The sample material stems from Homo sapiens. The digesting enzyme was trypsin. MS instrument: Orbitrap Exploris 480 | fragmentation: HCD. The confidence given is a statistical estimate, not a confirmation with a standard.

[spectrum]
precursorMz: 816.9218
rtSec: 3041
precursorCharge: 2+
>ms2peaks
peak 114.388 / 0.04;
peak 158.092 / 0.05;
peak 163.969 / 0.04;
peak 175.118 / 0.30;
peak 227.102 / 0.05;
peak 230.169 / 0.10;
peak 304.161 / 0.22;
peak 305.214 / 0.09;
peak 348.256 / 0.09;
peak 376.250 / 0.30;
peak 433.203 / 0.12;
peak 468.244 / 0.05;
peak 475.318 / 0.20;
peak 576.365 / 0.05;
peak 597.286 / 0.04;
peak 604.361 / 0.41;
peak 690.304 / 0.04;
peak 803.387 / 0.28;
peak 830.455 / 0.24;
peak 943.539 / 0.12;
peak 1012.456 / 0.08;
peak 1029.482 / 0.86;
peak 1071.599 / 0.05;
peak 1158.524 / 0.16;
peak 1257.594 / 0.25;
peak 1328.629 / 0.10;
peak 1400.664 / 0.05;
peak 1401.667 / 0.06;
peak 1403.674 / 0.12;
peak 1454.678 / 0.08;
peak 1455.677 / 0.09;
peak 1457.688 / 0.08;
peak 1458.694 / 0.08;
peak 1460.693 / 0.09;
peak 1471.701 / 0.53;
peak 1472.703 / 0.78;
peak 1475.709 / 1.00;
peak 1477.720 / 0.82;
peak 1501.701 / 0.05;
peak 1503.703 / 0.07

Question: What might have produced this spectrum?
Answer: [TMTpro]-AVEPQ[Deamidated]LQEEER
Chance of being right: 0.98
Runners-up: -

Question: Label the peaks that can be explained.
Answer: 158.092 y1-NH3 | 175.118 y1 | 227.102 internal EP | 304.161 y2 | 305.214 whole tag | 348.256 a1 | 376.250 b1 | 433.203 y3 | 468.244 internal PQ[Deamidated]LQ | 475.318 b2 | 576.365 a3 | 597.286 internal PQ[Deamidated]LQE | 604.361 b3 | 690.304 y5 | 803.387 y6 | 830.455 b5 | 943.539 b6 | 1012.456 y8-NH3 | 1029.482 y8 | 1071.599 b7 | 1158.524 y9 | 1257.594 y10

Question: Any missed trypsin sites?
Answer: Missed cleavages: none.

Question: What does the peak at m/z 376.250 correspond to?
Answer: Assignment for m/z 376.250: b1, i.e. the first residue (A), charge 1+.

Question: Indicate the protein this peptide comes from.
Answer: Phospholipid transfer protein (PLTP, P55058), residues 252 to 262.

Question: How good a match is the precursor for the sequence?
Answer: Using the theoretical m/z of 816.9236, one obtains an error of -2.2 ppm.